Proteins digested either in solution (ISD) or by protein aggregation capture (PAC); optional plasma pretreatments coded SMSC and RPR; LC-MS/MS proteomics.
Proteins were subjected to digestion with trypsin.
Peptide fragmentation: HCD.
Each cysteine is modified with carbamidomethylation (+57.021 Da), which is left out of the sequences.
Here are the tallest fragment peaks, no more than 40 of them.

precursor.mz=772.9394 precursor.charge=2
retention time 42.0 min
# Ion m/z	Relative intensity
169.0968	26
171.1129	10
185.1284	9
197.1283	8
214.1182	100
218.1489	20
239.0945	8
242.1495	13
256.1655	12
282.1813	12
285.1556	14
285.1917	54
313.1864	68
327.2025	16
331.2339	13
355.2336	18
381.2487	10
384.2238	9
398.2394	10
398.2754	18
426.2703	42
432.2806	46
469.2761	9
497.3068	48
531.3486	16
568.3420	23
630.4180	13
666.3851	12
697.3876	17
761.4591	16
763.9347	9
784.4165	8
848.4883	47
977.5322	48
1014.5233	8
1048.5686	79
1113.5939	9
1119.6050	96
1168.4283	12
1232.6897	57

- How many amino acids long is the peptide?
  16 residues in total.

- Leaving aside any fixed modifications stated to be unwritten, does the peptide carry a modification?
  None to report.

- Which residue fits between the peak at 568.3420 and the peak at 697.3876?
  Spacing 129.0456 -> glutamate (E), residue mass 129.0426.

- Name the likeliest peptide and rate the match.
  AAAVLAAESMVVTLAK
Confidence: 99%

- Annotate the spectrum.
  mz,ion
218.1489,y2
331.2339,y3
432.2806,y4
531.3486,y5
630.4180,y6
761.4591,y7
848.4883,y8
977.5322,y9
1048.5686,y10
1119.6050,y11
1232.6897,y12
666.3851,y13²⁺
214.1182,b3
313.1864,b4
426.2703,b5
497.3068,b6
568.3420,b7
697.3876,b8
784.4165,b9
1014.5233,b11
1113.5939,b12
285.1917,a4
398.2754,a5
763.9347,prec-H2O²⁺
171.1129,internal-AV
185.1284,internal-LA
242.1495,internal-AAV
256.1655,internal-LAA
355.2336,internal-AAVL

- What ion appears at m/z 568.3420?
  Peak at m/z 568.3420, assigned b7: the first 7 residues (AAAVLAA), charge 1+.

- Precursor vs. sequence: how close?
  Theory gives m/z 772.9395; the error is then -0.1 ppm.